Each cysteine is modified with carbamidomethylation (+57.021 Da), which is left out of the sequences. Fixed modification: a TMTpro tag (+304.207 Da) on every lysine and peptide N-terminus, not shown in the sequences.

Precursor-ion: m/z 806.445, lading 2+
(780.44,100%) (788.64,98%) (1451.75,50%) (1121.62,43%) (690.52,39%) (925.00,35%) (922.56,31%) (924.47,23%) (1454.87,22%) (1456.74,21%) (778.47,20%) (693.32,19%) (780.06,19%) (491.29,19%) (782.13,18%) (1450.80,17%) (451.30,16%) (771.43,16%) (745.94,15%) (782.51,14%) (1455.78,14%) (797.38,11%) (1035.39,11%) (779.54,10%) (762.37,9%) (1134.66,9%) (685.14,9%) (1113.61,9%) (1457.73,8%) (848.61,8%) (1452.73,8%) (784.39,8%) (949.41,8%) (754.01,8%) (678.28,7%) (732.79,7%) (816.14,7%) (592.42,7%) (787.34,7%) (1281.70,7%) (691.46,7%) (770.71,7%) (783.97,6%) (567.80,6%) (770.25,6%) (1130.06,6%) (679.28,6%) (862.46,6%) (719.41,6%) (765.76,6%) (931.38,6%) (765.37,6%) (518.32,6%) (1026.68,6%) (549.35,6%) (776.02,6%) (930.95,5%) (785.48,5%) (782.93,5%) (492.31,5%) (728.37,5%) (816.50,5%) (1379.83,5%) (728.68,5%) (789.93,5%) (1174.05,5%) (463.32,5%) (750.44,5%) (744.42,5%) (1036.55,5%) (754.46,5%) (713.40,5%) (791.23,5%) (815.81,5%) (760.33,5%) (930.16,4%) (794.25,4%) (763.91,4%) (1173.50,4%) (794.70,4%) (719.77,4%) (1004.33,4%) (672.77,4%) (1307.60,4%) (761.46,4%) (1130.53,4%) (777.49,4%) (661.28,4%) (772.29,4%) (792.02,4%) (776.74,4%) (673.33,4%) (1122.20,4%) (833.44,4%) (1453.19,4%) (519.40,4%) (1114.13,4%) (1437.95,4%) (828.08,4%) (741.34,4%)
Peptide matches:
  WTASGDLVFVGR	0.99
Mods: only the fixed ones; Theoretical neutral mass: 1610.8741 Da; Bonds covered: 7 of 11; Observed mass: 1610.875 Da; Residues the ladder does not order: A3-S4, G5-D6, V10-R12
Fragment assignments: y6 at 690.52, y8 at 862.46, y11 at 1121.62, b1 at 491.29, b2 at 592.42, b4 at 750.44, b6 at 922.56, b7 at 1035.39, b8 at 1134.66, b9 at 1281.70, a1 at 463.32, precursor-18^2 at 797.38, b1 isotope at 492.31, y6 isotope at 691.46, b7 isotope at 1036.55

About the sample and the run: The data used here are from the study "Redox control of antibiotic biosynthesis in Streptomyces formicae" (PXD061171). Sample origin: Streptomyces formicae. Experimental condition: material: whole-cell biomass; medium: SFM agar; time: 5 days growth. Protein digestion was performed with trypsin. How were the spectra acquired? On Orbitrap Eclipse, using CID. MS2 resolution: low (0.5 m/z tolerance).